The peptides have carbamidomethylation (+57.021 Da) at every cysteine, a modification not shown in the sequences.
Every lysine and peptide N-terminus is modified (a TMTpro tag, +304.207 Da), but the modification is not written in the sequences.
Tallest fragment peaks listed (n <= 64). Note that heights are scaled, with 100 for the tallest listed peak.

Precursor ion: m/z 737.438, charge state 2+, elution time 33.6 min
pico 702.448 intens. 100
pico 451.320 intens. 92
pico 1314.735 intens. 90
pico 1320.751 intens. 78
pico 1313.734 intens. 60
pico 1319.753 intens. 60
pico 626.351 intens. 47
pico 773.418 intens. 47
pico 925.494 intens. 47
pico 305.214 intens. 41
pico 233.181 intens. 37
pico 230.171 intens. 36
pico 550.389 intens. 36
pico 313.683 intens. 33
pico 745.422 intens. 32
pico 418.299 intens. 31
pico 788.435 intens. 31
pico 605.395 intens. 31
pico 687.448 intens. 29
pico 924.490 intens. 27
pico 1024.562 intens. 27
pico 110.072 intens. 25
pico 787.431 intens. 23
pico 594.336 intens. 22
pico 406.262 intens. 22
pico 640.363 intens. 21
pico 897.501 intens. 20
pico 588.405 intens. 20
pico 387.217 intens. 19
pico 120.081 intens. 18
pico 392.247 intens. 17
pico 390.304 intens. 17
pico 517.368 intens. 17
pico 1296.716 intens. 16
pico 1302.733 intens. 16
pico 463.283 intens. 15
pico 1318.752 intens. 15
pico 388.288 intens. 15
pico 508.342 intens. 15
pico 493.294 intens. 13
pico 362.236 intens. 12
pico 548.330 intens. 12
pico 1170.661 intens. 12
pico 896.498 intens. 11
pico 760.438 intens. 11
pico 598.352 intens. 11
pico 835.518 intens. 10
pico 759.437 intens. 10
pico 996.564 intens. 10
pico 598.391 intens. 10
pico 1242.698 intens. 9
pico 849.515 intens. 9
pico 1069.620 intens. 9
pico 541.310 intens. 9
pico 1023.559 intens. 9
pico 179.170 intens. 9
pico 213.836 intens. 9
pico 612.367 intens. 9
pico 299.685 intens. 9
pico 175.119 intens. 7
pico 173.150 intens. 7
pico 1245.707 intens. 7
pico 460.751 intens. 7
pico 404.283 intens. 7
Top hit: TSFFHVK (0.98)
Modified residues: only the fixed ones; Elemental formula: C58[13C]14H110N12[15N]4O16; Theoretical neutral mass: 1472.8637 Da; Matched intensity: 24%; Protein's organism: Homo sapiens; Measured neutral mass: 1472.861 Da; Stretches of unproven order: none
Explained peaks: {"imm(H)": 110.07, "imm(F)": 120.08, "intact tag": 305.21, "b1": 406.26, "y1": 451.32, "b2": 493.29, "y2": 550.39, "a3": 612.37, "b3": 640.36, "y3": 687.45, "a4": 759.44, "b4": 787.43, "a5": 896.50, "b5": 924.49, "b6": 1023.56}

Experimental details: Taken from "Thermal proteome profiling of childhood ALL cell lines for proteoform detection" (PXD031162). The origin of the sample is Homo sapiens. Sample conditions: material: cells; health: childhood B cell precursor acute lymphoblastic leukemia; extract: soluble protein after heat treatment; fraction: 56. The proteins underwent trypsin digestion. MS2 spectra: HCD, acquired on Q Exactive HF.